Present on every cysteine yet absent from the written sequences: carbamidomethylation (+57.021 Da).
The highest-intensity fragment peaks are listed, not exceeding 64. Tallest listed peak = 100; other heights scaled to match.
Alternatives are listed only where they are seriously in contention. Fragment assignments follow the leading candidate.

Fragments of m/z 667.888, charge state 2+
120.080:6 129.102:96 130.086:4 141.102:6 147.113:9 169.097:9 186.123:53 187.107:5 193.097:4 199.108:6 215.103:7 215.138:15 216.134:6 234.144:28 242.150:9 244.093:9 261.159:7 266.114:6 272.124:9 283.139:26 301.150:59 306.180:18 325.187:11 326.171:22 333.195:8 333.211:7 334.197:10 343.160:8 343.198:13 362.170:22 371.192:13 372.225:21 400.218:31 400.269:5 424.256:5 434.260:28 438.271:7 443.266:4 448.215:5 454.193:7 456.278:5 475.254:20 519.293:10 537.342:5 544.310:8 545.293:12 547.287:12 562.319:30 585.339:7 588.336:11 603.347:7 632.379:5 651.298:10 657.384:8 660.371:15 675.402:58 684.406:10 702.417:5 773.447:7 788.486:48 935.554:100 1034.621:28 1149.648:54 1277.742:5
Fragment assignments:
935.554: y(8)
129.102: y(1)-H2O
301.150: b(3)
675.402: y(6)
1149.648: y(10)
186.123: b(2)
788.486: y(7)
400.218: b(4)
562.319: y(5)
234.144: y(2)
1034.621: y(9)
434.260: y(4)
283.139: b(3)-H2O
362.170: internal DVF
372.225: a(4)
475.254: internal DVFI
660.371: b(6)
343.198: internal KDV
545.293: y(5)-NH3
547.287: b(5)
519.293: a(5)
147.113: y(1)
169.097: b(2)-NH3
242.150: internal IQ
544.310: y(5)-H2O
333.211: y(3)
773.447: b(7)
261.159: internal FI
215.103: internal DV
120.080: Imm-F
216.134: y(2)-H2O
187.107: internal VS
456.278: internal IIQT
632.379: a(6)
1277.742: y(11)
130.086: y(1)-NH3
Best match: GKDVFIIQTVSK (confidence 99%)
Mods: none
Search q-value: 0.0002
Stretches of unproven order: none

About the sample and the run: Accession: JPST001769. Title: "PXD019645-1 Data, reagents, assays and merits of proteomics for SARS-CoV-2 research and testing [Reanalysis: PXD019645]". The peptides result from digestion with trypsin. Acquired on Orbitrap Fusion Lumos.